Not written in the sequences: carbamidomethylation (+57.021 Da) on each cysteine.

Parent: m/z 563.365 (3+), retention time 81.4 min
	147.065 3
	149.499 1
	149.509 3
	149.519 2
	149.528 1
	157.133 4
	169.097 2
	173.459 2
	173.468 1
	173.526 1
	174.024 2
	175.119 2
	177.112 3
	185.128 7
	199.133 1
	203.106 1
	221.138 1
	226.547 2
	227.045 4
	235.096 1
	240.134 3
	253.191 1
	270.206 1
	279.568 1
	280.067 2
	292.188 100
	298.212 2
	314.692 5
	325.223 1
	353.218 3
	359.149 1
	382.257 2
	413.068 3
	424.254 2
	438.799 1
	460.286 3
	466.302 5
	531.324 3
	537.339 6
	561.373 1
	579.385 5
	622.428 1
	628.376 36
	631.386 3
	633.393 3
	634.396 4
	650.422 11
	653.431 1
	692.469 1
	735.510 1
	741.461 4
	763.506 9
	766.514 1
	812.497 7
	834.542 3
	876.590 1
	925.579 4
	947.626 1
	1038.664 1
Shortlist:
#1 IAIPAALLLAIPASVVR (confidence 99%)
Molecular formula: C80H142N20O19 | Theoretical neutral mass: 1687.0760 Da | Share of listed intensity explained: 43% | Bonds covered: 12 of 16 | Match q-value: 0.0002 | Observed mass: 1687.073 Da
Fragment ions: 157.133 = a2; 175.119 = y1; 185.128 = b2; 240.134 = internal PAA; 298.212 = b3; 314.692 = y6²⁺; 353.218 = internal AIPA; 460.286 = y4; 466.302 = b5; 531.324 = y5; 537.339 = b6; 579.385 = internal PAALLL; 622.428 = a7; 628.376 = y6; 650.422 = b7; 735.510 = a8; 741.461 = y7; 763.506 = b8; 812.497 = y8; 876.590 = b9; 925.579 = y9; 947.626 = b10; 1038.664 = y10

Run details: Peptides were generated by digestion with trypsin. Run on Orbitrap Fusion, fragmented with HCD.